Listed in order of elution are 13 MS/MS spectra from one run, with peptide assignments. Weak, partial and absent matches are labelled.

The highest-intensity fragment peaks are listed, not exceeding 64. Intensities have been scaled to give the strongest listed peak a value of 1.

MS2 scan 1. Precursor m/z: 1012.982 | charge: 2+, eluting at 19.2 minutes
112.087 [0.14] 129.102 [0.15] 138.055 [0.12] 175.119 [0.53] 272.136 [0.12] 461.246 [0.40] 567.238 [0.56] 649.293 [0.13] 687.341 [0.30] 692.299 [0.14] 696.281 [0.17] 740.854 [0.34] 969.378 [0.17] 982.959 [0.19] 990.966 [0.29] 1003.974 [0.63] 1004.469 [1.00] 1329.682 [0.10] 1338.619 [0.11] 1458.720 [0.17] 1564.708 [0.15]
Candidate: KATEDEGSEQKIPEATNR plus a sodium ion in place of a proton (+21.982 Da), site not determined
Reliability: tentative, 40%
What each peak is: 112.087 is Imm-R-NH3 | 175.119 is y1 | 272.136 is y2-NH3 | 461.246 is y4 | 567.238 is b5 | 687.341 is y6 | 696.281 is b6 | 969.378 is b9 | 1003.974 is prec-H2O 2+ | 1004.469 is prec-NH3 2+ | 1329.682 is y12 | 1338.619 is b12 | 1458.720 is y13 | 1564.708 is b14

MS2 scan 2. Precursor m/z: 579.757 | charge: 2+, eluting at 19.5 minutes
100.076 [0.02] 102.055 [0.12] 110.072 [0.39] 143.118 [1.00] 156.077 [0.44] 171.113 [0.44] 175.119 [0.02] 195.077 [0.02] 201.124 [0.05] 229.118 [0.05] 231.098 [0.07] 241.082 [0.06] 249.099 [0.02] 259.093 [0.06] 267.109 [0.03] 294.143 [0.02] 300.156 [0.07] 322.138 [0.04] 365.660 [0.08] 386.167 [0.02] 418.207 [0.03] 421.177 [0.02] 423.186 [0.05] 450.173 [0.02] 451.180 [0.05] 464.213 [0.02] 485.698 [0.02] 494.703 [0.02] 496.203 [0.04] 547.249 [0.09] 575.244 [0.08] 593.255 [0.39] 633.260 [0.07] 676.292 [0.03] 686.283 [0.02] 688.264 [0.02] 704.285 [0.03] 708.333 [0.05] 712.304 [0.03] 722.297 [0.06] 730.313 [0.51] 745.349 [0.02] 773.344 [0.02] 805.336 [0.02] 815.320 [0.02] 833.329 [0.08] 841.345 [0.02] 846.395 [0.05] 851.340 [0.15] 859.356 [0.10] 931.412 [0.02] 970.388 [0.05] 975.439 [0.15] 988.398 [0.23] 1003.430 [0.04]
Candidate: AVEEPPQTEH and a sodium ion in place of a proton (+21.982 Da), position not fixed by the fragments
Reliability: good, 90%
Organism: Equus caballus
What each peak is: 102.055 is Imm-E | 110.072 is Imm-H | 143.118 is a2 | 156.077 is y1 | 171.113 is b2 | 201.124 is VE-CO internal | 229.118 is VE internal | 231.098 is TE internal | 267.109 is y2-H2O | 300.156 is b3 | 386.167 is y3 | 421.177 is y7-H2O 2+ | 423.186 is a4 | 451.180 is b4 | 485.698 is y8-H2O 2+ | 494.703 is y8 2+ | 708.333 is y6 | 745.349 is a7 | 773.344 is b7 | 841.345 is y7-H2O | 859.356 is y7 | 970.388 is y8-H2O | 975.439 is a9 | 988.398 is y8 | 1003.430 is b9

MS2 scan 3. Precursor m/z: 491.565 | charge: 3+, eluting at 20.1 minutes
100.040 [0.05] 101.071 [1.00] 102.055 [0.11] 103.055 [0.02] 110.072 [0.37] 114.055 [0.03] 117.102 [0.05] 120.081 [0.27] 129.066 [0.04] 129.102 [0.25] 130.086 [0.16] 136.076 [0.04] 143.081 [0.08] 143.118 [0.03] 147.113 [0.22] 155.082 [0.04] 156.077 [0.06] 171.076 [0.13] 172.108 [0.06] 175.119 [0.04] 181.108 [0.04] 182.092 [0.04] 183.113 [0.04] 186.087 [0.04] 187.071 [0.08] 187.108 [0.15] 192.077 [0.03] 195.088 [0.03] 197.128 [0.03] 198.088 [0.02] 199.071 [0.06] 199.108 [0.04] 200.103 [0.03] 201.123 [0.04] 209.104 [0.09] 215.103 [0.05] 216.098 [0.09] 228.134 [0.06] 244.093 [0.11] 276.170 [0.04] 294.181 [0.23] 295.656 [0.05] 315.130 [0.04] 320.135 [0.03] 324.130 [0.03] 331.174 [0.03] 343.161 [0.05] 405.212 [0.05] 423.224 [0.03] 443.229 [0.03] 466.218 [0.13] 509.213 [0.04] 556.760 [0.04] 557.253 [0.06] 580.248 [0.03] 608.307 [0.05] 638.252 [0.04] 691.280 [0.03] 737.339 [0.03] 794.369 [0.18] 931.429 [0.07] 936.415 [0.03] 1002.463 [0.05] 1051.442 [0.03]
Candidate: (cam)-ADVQAHGEGQEFK
Reliability: good, 85%
Modified residues: carbamidomethylation on the N-terminus
Elemental formula: C62H93N19O23
Organism: Equus caballus
Order not shown by the fragments: G7-E8, G9-Q10
What each peak is: 101.071 is a1 | 102.055 is Imm-E | 110.072 is Imm-H | 120.081 is Imm-F | 129.066 is b1 | 129.102 is y1-H2O | 130.086 is y1-NH3 | 147.113 is y1 | 172.108 is QA-CO internal | 181.108 is AH-CO internal | 186.087 is GQ internal | 187.071 is GE internal | 187.108 is DV-CO internal | 195.088 is HG internal | 200.103 is QA internal | 209.104 is AH internal | 215.103 is DV internal | 216.098 is a2 | 228.134 is VQ internal | 244.093 is b2 | 276.170 is y2-H2O | 294.181 is y2 | 315.130 is EGQ internal | 324.130 is HGE internal | 343.161 is b3 | 405.212 is y3-H2O | 423.224 is y3 | 466.218 is y8 2+ | 556.760 is y10-H2O 2+ | 557.253 is y10-NH3 2+ | 608.307 is y5 | 794.369 is y7 | 931.429 is y8 | 1002.463 is y9

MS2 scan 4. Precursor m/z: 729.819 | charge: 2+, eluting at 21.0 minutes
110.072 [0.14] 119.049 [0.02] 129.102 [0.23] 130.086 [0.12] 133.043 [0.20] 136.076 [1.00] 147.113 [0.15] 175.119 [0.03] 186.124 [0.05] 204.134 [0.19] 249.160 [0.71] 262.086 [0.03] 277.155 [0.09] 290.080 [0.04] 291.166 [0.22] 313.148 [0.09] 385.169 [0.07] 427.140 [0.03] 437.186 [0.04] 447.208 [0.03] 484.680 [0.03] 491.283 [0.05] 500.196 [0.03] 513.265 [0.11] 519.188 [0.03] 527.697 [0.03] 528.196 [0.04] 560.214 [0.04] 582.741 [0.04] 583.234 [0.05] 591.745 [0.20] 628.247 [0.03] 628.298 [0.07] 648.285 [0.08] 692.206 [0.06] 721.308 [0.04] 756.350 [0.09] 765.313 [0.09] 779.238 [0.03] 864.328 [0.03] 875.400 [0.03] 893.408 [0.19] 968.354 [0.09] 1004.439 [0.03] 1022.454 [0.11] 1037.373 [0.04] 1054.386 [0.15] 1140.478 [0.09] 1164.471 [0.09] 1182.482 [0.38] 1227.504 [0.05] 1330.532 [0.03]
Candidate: YIC(cam)EHQDSISGK, carrying a sodium ion in place of a proton (+21.982 Da) at an undetermined site
Reliability: good, 90%
Organism: Equus caballus
What each peak is: 110.072 is Imm-H | 129.102 is y1-H2O | 130.086 is y1-NH3 | 133.043 is Imm-C(cam) | 136.076 is Imm-Y | 147.113 is y1 | 186.124 is y2-H2O | 204.134 is y2 | 249.160 is a2 | 262.086 is C(cam)E-CO internal | 277.155 is b2 | 290.080 is C(cam)E internal | 291.166 is y3 | 427.140 is C(cam)EH internal | 437.186 is b3 | 447.208 is y8 2+ | 484.680 is b7 2+ | 491.283 is y5 | 519.188 is b8-H2O 2+ | 528.196 is b8 2+ | 582.741 is y10-H2O 2+ | 583.234 is y10-NH3 2+ | 591.745 is y10 2+ | 648.285 is y11 2+ | 721.308 is prec-NH3 2+ | 756.350 is y7 | 875.400 is y8-H2O | 893.408 is y8 | 968.354 is b7 | 1004.439 is y9-H2O | 1022.454 is y9 | 1037.373 is b8-H2O | 1164.471 is y10-H2O | 1182.482 is y10

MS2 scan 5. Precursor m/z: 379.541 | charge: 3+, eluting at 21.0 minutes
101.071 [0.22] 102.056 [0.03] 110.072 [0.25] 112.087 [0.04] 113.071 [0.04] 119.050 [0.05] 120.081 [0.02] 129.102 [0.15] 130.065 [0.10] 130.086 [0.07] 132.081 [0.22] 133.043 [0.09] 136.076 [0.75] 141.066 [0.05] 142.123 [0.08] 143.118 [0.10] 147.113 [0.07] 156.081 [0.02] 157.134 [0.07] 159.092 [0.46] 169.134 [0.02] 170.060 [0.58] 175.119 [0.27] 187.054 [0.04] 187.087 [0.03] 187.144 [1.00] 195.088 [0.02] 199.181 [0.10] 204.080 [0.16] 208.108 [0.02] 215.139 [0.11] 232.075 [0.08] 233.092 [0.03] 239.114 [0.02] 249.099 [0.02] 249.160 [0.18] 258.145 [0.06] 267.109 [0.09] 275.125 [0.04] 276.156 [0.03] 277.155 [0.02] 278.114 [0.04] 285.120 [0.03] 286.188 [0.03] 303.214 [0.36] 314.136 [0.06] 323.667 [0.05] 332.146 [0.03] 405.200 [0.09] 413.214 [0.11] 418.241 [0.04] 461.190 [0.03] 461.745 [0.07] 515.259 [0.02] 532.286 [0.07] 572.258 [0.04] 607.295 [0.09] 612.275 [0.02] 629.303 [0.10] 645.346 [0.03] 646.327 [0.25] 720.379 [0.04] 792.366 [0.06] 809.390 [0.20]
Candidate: unidentified

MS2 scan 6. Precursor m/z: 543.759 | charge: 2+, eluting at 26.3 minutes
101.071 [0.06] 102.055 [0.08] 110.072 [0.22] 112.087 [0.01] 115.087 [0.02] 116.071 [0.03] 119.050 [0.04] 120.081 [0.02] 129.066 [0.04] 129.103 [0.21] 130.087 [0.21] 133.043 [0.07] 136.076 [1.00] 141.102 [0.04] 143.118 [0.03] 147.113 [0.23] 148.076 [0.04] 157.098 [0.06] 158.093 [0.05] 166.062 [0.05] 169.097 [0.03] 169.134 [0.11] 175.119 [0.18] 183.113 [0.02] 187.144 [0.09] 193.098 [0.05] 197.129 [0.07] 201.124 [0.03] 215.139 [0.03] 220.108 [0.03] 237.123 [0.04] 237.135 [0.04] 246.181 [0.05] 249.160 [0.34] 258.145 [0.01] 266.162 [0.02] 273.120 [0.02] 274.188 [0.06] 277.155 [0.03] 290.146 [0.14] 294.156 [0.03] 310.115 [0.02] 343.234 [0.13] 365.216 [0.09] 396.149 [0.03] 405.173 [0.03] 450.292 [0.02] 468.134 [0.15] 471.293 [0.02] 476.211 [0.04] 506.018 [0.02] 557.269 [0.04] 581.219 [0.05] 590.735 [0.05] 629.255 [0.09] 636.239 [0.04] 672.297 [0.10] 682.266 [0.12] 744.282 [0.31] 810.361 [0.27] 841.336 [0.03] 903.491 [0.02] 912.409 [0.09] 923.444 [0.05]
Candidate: YLGGTDDPVK plus a sodium ion in place of a proton (+21.982 Da), site not determined
Reliability: good, 90%
What each peak is: 129.103 is y1-H2O | 130.087 is y1-NH3 | 136.076 is Imm-Y | 147.113 is y1 | 169.134 is PV-CO internal | 197.129 is PV internal | 246.181 is y2 | 249.160 is a2 | 277.155 is b2 | 343.234 is y3 | 629.255 is b6 | 744.282 is b7 | 810.361 is y8 | 841.336 is b8 | 923.444 is y9

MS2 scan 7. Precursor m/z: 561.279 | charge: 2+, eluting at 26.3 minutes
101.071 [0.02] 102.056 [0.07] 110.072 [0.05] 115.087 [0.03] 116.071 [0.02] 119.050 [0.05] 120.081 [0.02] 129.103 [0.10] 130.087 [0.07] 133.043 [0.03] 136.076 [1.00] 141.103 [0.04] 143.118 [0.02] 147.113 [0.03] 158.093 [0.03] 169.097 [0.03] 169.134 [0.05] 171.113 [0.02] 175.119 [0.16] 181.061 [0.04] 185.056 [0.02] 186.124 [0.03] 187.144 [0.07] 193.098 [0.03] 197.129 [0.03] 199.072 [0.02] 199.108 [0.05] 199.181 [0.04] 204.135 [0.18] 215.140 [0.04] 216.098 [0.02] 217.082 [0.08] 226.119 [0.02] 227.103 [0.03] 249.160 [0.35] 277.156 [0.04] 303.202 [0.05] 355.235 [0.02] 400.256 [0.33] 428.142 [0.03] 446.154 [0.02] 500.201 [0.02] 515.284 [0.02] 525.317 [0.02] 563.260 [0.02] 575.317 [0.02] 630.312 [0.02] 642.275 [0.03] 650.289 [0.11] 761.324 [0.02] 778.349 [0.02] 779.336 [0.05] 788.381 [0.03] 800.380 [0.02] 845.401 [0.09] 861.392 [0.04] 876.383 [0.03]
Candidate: YLGGTDDPVK(cam)
Reliability: tentative, 50%
What each peak is: 136.076 is Imm-Y | 143.118 is LG-CO internal | 169.134 is PV-CO internal | 171.113 is LG internal | 186.124 is y1-H2O | 197.129 is PV internal | 199.072 is TD-H2O internal | 204.135 is y1 | 216.098 is GGT internal | 217.082 is TD internal | 249.160 is a2 | 277.156 is b2 | 303.202 is y2 | 400.256 is y3 | 515.284 is y4 | 630.312 is y5 | 788.381 is y7 | 845.401 is y8

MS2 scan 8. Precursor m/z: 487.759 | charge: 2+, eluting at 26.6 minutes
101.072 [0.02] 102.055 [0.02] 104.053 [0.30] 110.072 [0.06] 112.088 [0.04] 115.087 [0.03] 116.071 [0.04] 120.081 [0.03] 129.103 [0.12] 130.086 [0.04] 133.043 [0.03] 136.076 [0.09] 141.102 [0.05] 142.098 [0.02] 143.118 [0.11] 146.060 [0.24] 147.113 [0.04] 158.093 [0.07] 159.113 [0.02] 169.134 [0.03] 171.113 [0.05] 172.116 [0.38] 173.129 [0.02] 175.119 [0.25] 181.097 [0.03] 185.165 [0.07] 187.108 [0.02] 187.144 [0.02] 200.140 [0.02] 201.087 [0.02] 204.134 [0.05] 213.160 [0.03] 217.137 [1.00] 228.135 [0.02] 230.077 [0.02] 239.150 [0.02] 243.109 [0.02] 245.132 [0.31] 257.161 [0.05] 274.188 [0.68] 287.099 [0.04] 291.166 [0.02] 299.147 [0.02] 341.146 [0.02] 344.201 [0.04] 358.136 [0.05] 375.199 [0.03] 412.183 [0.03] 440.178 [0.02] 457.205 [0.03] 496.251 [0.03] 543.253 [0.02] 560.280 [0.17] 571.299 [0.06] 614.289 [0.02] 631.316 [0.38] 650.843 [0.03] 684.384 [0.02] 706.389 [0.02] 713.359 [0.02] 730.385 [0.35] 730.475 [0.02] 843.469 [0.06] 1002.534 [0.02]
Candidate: MIVNAGVN(deam)R
Reliability: tentative, 45%
Alternatives: MIVANGVN(deam)R (speculative, 35%); MIVN(deam)AGVNR (speculative, 10%); MIVNAGN(deam)VR (speculative, 5%)
What each peak is (top candidate): 104.053 is Imm-M | 112.088 is Imm-R-NH3 | 158.093 is y1-NH3 | 175.119 is y1 | 185.165 is IV-CO internal | 213.160 is IV internal | 217.137 is a2 | 228.135 is AGV internal | 243.109 is NAG internal | 245.132 is b2 | 344.201 is b3 | 614.289 is y6-NH3 | 631.316 is y6 | 713.359 is y7-NH3 | 730.385 is y7 | 843.469 is y8

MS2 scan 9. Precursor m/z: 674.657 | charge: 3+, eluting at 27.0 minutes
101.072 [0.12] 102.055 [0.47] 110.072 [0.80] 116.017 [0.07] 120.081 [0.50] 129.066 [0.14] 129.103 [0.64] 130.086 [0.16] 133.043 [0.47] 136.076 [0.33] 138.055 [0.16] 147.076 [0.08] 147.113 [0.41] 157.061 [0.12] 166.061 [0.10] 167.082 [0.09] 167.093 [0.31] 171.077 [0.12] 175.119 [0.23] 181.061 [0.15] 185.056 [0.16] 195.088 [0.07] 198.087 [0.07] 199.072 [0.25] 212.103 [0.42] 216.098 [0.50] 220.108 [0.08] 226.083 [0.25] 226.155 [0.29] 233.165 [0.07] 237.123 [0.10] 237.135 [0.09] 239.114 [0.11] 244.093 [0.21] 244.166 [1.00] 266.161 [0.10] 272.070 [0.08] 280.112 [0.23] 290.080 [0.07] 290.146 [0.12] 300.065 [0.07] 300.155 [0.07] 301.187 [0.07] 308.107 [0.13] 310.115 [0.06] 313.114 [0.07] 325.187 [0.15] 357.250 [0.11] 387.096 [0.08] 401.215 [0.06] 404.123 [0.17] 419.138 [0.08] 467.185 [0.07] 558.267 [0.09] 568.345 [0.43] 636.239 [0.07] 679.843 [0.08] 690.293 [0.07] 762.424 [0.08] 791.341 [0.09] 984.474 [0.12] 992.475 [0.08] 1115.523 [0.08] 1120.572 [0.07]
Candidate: NEC(cam)FLTHKDDH(cam)PNLPK
Reliability: fair, 70%
What each peak is: 102.055 is Imm-E | 110.072 is Imm-H | 120.081 is Imm-F | 129.103 is y1-H2O | 130.086 is y1-NH3 | 133.043 is Imm-C(cam) | 147.113 is y1 | 212.103 is PN internal | 216.098 is a2 | 226.083 is b2-H2O | 226.155 is y2-H2O | 239.114 is TH internal | 244.093 is b2 | 244.166 is y2 | 266.161 is HK internal | 272.070 is EC(cam)-H2O internal | 280.112 is C(cam)F-CO internal | 290.080 is EC(cam) internal | 308.107 is C(cam)F internal | 310.115 is DH(cam) internal | 325.187 is PNL internal | 357.250 is y3 | 387.096 is b3-NH3 | 404.123 is b3 | 568.345 is y5 | 679.843 is y11 2+ | 762.424 is y6 | 992.475 is y8 | 1120.572 is y9

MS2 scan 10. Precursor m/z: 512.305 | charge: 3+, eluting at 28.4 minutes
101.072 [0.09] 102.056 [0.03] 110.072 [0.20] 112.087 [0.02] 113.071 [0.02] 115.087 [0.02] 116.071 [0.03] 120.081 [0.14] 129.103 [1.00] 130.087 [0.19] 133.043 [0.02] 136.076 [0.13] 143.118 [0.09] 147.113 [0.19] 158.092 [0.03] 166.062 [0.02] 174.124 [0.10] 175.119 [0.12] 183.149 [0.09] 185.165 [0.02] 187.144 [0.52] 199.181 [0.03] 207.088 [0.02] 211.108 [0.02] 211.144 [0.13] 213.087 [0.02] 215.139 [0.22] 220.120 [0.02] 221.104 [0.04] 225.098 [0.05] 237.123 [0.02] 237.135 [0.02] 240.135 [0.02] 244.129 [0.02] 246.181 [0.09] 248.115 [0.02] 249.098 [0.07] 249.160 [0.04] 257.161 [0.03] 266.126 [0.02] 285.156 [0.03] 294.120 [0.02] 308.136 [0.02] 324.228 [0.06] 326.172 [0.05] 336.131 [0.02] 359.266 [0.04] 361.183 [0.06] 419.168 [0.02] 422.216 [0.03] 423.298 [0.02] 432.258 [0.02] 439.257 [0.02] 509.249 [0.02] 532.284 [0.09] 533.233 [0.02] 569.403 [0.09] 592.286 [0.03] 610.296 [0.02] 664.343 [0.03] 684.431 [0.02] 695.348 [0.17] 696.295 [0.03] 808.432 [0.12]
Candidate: (cam)-VQHSTLKDPLIVK
Reliability: fair, 65%
Alternatives: VQH(cam)STLKDPLIVK (speculative, 5%)
What each peak is (top candidate): 101.072 is Imm-Q | 110.072 is Imm-H | 129.103 is a1 | 130.087 is y1-NH3 | 147.113 is y1 | 183.149 is PL-CO internal | 187.144 is TL-CO internal | 207.088 is HS-H2O internal | 211.144 is PL internal | 213.087 is DP internal | 215.139 is TL internal | 225.098 is HS internal | 244.129 is KD internal | 246.181 is y2 | 257.161 is a2 | 266.126 is QH internal | 285.156 is b2 | 324.228 is PLI internal | 326.172 is DPL internal | 359.266 is y3 | 422.216 is b3 | 423.298 is PLIV internal | 439.257 is DPLI internal | 509.249 is b4 | 532.284 is b9 2+ | 569.403 is y5 | 592.286 is b5-H2O | 610.296 is b5 | 684.431 is y6

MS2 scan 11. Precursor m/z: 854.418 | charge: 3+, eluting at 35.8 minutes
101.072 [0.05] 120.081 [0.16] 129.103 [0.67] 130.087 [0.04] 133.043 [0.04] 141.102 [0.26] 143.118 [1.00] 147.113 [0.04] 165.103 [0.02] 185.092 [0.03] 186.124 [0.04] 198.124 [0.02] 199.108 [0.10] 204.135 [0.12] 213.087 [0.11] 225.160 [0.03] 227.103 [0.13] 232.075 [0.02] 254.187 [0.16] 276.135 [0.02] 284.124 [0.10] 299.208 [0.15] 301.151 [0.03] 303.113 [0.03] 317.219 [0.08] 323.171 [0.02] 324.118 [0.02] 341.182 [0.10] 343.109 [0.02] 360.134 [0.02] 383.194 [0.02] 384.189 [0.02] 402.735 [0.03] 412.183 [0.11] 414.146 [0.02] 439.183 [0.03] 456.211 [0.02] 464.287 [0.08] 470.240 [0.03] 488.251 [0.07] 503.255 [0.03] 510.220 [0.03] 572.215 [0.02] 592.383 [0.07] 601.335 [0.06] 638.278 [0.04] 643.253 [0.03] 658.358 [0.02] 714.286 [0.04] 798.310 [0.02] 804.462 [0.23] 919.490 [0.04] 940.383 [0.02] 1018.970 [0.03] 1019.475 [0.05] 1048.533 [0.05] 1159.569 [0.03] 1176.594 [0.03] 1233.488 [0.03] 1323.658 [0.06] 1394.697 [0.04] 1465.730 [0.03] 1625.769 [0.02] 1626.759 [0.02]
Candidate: (cam)-LKPEPDAQC(cam)AAFQEDPDKFLGK
Reliability: fair, 65%
Alternatives: LK(cam)PEPDAQC(cam)AAFQEDPDKFLGK (speculative, 5%)
What each peak is (top candidate): 101.072 is Imm-Q | 120.081 is Imm-F | 129.103 is y1-H2O | 130.087 is y1-NH3 | 133.043 is Imm-C(cam) | 141.102 is b2-H2O 2+ | 143.118 is a1 | 147.113 is y1 | 185.092 is PD-CO internal | 186.124 is y2-H2O | 199.108 is PE-CO internal | 204.135 is y2 | 213.087 is PD internal | 227.103 is PE internal | 232.075 is C(cam)A internal | 276.135 is FQ internal | 284.124 is PDA internal | 299.208 is b2 | 303.113 is C(cam)AA internal | 317.219 is y3 | 341.182 is PDK internal | 360.134 is AQC(cam) internal | 402.735 is y7 2+ | 412.183 is PDAQ internal | 439.183 is PEPD internal | 456.211 is DPDK internal | 464.287 is y4 | 488.251 is PDKF internal | 510.220 is PEPDA internal | 572.215 is PDAQC(cam) internal | 592.383 is y5 | 601.335 is PDKFL internal | 638.278 is PEPDAQ internal | 643.253 is PDAQC(cam)A internal | 658.358 is PDKFLG internal | 804.462 is y7 | 919.490 is y8 | 1018.970 is y18 2+ | 1019.475 is y18 2+ 13C | 1048.533 is y9 | 1159.569 is y10-NH3 | 1176.594 is y10 | 1323.658 is y11 | 1394.697 is y12 | 1465.730 is y13 | 1625.769 is y14 | 1626.759 is y14 13C

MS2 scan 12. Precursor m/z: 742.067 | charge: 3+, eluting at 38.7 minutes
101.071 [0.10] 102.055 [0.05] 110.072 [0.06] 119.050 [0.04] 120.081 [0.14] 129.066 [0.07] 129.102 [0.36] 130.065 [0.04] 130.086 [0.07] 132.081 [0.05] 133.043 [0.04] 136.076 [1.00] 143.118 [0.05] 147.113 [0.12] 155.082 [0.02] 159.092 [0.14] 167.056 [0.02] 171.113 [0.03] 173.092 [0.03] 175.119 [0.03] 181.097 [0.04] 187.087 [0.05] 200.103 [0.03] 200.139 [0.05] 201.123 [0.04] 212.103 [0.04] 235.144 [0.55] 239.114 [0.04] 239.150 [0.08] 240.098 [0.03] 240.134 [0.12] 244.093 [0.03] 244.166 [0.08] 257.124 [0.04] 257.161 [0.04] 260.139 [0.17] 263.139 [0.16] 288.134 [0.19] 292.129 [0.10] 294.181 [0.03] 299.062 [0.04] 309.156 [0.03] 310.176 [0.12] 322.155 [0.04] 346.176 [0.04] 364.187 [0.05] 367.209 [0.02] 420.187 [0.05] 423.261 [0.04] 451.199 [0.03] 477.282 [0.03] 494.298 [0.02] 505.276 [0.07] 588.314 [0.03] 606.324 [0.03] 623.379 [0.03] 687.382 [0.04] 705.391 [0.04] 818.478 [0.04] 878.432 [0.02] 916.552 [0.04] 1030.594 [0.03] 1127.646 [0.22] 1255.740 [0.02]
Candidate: YVTWYQQKPGGPPVTVIYK
Reliability: firm, 99%
Modified residues: none
Elemental formula: C108H158N24O27
Organism: Equus caballus
Order not shown by the fragments: Y1-V2, W4-Q7, P12-V14, T15-V16
What each peak is: 101.071 is Imm-Q | 129.102 is y1-H2O | 130.086 is y1-NH3 | 136.076 is Imm-Y | 147.113 is y1 | 155.082 is PG internal | 159.092 is Imm-W | 201.123 is VT internal | 212.103 is PGG internal | 235.144 is a2 | 257.124 is QQ internal | 257.161 is QK internal | 260.139 is TW-CO internal | 263.139 is b2 | 288.134 is TW internal | 292.129 is YQ internal | 294.181 is PPV internal | 309.156 is PGGP internal | 310.176 is y2 | 346.176 is b3-H2O | 364.187 is b3 | 420.187 is YQQ internal | 423.261 is y3 | 451.199 is TWY internal | 494.298 is PPVTV internal | 505.276 is PGGPPV internal | 623.379 is y5 | 916.552 is y8 | 1030.594 is y10 | 1127.646 is y11 | 1255.740 is y12

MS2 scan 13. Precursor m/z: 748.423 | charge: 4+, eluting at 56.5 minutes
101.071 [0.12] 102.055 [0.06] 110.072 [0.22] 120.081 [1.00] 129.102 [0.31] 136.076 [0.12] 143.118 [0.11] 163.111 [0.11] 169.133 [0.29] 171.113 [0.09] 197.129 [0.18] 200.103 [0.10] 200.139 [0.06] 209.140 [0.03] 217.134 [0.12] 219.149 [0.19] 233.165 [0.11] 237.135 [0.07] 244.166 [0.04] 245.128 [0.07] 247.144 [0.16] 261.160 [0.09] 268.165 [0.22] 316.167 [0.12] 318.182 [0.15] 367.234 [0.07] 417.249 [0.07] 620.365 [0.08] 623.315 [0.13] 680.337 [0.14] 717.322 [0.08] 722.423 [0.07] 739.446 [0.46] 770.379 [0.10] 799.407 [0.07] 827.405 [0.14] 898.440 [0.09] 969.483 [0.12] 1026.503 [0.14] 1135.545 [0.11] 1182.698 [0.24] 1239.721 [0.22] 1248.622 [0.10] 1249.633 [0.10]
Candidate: HVSLE(cam)GFAQPVAVFLGVPFAKPPLGSLR
Reliability: speculative, 20%
Alternatives: (cam)-HVSLEGFAQPVAVFLGVPFAKPPLGSLR (speculative, 10%)
What each peak is (top candidate): 101.071 is Imm-Q | 110.072 is Imm-H | 120.081 is Imm-F | 143.118 is VA-CO internal | 169.133 is PV-CO internal | 171.113 is VA internal | 197.129 is PV internal | 200.103 is AQ internal | 200.139 is AK internal | 209.140 is a2 | 217.134 is PF-CO internal | 219.149 is VF-CO internal | 233.165 is FL-CO internal | 237.135 is b2 | 245.128 is PF internal | 247.144 is VF internal | 261.160 is FL internal | 268.165 is PVA internal | 316.167 is PFA internal | 318.182 is AVF internal | 367.234 is PVAV internal | 417.249 is VAVF internal | 623.315 is b5 | 680.337 is b6 | 722.423 is y7-NH3 | 739.446 is y7 | 799.407 is a7 | 827.405 is b7 | 898.440 is b8 | 1026.503 is b9 | 1182.698 is y11

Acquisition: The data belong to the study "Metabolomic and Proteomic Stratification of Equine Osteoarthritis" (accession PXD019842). The sample was sourced from Equus caballus. Recorded for this sample: material: synovial fluid; extract: native (no depletion). Digested with trypsin. For these measurements the instrument was Q Exactive.